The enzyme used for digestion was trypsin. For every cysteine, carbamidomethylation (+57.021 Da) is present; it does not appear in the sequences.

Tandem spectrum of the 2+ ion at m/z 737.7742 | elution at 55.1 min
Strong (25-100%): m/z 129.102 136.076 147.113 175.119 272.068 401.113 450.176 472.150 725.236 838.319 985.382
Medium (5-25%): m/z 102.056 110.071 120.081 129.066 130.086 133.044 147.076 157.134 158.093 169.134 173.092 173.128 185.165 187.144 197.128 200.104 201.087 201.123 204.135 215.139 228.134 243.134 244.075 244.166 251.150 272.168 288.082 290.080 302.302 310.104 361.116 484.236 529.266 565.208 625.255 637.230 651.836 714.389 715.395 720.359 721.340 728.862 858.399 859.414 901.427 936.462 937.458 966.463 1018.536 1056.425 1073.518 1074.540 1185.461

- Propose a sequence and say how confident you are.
  ECEAFICN[Deamidated]CDR
Posterior probability: 99%

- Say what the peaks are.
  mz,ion
725.236,y5
838.319,y6
175.119,y1
985.382,y7
272.068,b2-18
450.176,y3
472.150,b4-18
401.113,b3-18
1056.425,y8
1185.461,y9
120.081,imm F
565.208,y4
102.056,a1
290.080,b2
201.087,int EA
173.092,int EA-28
158.093,y1-17
637.230,b5
133.044,imm C(cam)
361.116,int CEA

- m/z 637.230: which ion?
  Identity of m/z 637.230: b5 - the first 5 residues (ECEAF), charge 1+.